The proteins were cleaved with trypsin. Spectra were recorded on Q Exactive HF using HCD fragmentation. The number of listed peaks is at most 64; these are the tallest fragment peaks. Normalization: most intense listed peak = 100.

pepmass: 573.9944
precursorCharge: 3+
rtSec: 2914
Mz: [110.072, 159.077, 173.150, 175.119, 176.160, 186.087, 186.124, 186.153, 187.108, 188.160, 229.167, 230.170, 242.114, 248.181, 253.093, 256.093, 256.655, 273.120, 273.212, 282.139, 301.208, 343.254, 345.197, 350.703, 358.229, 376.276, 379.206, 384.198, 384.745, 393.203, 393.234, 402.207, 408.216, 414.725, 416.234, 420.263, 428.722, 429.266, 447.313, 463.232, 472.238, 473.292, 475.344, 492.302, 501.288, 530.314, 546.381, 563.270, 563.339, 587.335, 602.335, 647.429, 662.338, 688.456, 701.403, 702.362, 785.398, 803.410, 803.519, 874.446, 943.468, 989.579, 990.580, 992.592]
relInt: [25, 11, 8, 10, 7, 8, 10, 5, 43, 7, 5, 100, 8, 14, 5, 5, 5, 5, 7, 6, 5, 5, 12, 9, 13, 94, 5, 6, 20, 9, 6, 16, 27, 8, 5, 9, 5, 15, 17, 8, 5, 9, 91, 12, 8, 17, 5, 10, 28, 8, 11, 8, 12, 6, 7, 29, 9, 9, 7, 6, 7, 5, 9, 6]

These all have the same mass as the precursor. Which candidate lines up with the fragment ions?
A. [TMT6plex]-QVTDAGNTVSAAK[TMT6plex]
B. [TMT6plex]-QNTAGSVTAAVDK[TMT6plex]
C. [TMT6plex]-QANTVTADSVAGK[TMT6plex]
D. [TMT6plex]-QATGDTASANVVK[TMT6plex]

[TMT6plex]-QATGDTASANVVK[TMT6plex], option D. For the b and y ions, the match counts are 3 for A, 2 for B, 3 for C and 10 for D.

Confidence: high
Marked peaks: 376.276 -> y1+, 475.344 -> y2+, 688.456 -> y4+, 358.229 -> b1+, 429.266 -> b2+, 530.314 -> b3+, 587.335 -> b4+, 702.362 -> b5+, 803.410 -> b6+, 874.446 -> b7+, 785.398 -> b6-H2O+, 943.468 -> b8-H2O+, 273.120 -> int. SAN, 230.170 -> intact tag